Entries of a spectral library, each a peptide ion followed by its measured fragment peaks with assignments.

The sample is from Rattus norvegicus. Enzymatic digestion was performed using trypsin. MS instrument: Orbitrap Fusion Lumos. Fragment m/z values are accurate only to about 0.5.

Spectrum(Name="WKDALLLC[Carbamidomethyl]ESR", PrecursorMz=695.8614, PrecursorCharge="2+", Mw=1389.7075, msms=[(298.22,15.9,"b2-NH3"),(551.31,24.6,"y4"),(611.10,16.4),(614.39,18.1,"b5"),(626.41,18.2),(638.97,15.5),(647.05,45.4),(647.98,14.4),(659.79,14.2),(664.42,58.8,"y5"),(665.37,13.8,"y5 13C"),(667.56,14.7),(669.67,18.4),(673.71,29.4),(674.53,21.2),(676.61,15.5),(677.75,28.1),(678.50,56.2),(679.32,21.1),(682.67,16.1),(684.53,17.8),(686.64,31.2,"prec-H2O^2+"),(687.61,89.1),(727.61,15.6,"b6"),(777.50,42.9,"y6"),(778.41,14.6,"y6 13C"),(795.64,18.0),(823.48,24.0,"b7-NH3"),(840.55,14.2,"b7"),(841.59,13.6),(853.80,32.0),(854.46,13.6),(890.45,23.8,"y7"),(892.58,20.5),(903.53,21.2),(939.12,100.0),(961.60,24.7,"y8"),(1076.59,70.2,"y9"),(1077.59,42.3,"y9 13C"),(1078.61,14.6)])
Match confidence: very strong

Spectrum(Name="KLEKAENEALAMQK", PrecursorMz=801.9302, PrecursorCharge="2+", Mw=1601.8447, msms=[(599.56,21.2,"b11^2+"),(682.18,24.0),(705.95,26.4),(729.12,25.0,"b13^2+ or y13-H2O^2+"),(738.18,64.9,"y13^2+"),(752.63,80.0),(753.46,57.6),(754.43,32.1),(764.19,20.4),(765.51,19.3),(766.64,28.5),(768.49,19.5),(769.50,56.7),(770.50,44.7),(771.38,23.0),(774.42,56.3),(775.60,33.8),(777.57,31.4),(778.64,48.3),(779.55,73.5),(780.57,27.5),(781.75,27.2),(783.35,100.0),(784.31,97.5),(785.28,38.2),(787.72,22.4),(790.58,34.5,"y7"),(792.51,45.7),(793.48,62.5),(904.71,18.6,"y8"),(920.77,30.4),(961.69,23.2),(1033.69,20.1,"y9"),(1037.47,35.4),(1104.60,43.8,"y10"),(1105.63,18.3,"y10 13C"),(1126.74,19.4,"b10"),(1127.72,25.3),(1197.79,31.5,"b11"),(1328.88,25.0,"b12")])
Match confidence: very strong

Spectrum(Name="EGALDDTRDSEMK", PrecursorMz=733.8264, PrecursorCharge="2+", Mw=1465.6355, msms=[(278.15,17.3,"y2"),(373.23,10.1),(432.18,9.8),(433.34,20.9),(494.35,20.2,"y4"),(544.41,13.4),(562.34,73.8),(570.51,8.0),(588.28,11.6),(611.08,15.7),(641.42,8.7),(669.56,32.9,"y12^2+"),(676.06,9.2),(684.49,14.9,"b7-H2O"),(685.47,9.5),(689.41,8.2),(698.46,8.2),(699.39,8.8),(700.74,8.9),(701.68,7.9),(707.51,12.8),(715.57,32.5),(716.42,54.5),(717.44,10.3),(724.90,100.0,"prec-H2O^2+"),(725.57,87.0),(799.54,10.3),(802.53,12.8),(829.51,8.7),(866.52,20.5,"y7"),(955.51,10.2,"b9-H2O"),(973.48,19.4,"b9"),(974.40,7.6,"b9 13C"),(981.56,10.7,"y8"),(1096.61,8.1,"y9"),(1171.62,12.4,"b11-H2O"),(1172.70,9.6,"b11-H2O 13C"),(1189.60,28.7,"b11"),(1190.58,11.7,"b11 13C"),(1320.66,12.5,"b12")])
Match confidence: very strong